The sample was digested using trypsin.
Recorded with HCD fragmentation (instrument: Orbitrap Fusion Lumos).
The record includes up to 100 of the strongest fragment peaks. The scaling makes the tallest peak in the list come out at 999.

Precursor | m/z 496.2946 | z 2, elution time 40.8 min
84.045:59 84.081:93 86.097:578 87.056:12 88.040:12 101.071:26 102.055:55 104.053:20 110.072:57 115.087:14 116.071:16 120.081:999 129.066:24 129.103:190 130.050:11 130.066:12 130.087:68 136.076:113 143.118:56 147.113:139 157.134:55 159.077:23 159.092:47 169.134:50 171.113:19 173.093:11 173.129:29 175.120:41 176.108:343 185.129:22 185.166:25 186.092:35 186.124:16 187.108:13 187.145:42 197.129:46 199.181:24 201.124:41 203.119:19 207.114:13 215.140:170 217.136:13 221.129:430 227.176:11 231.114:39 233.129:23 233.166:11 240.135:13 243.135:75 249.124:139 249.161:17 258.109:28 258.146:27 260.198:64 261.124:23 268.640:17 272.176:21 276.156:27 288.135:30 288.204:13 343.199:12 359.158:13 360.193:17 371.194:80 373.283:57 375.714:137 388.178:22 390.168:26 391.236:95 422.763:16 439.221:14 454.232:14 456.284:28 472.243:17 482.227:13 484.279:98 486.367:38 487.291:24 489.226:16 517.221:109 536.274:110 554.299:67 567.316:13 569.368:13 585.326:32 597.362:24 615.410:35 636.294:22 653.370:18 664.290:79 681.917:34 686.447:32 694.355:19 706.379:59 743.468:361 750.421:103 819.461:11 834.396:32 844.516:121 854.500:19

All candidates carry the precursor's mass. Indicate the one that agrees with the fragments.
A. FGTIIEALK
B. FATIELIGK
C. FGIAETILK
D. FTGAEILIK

(D)
Matched b and y ions stand at 5 for A, 3 for B, 5 for C and 10 for D.

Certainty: almost certain
Ions assigned:
120.081 F immonium
86.097 L/I immonium
221.129 a2
743.468 y7
129.103 y1-18
215.140 internal-EI-28
147.113 y1
249.124 b2
844.516 y8
84.081 K-17 immonium
371.194 internal-GAEI
243.135 internal-EI
130.087 y1-17
260.198 y2
84.045 E-18 immonium
373.283 y3
102.055 E immonium
231.114 b2-18
486.367 y4
615.410 y5
686.447 y6
288.135 b3-18
258.109 internal-GAE
101.071 internal-GA-28
199.181 internal-IL-28
487.291 parent-18^2+
129.066 internal-GA
159.077 internal-TG
422.763 y8^2+
359.158 internal-TGAE
227.176 internal-IL
Another precursor seems to contribute: RAC(+57.02)EFLGLPYEK/3 at m/z 494.92, with y2 276.156, b3 388.178, y3 439.221, b4 517.221, y4 536.274, b5 664.290, y6 706.379, y7 819.461, b7 834.396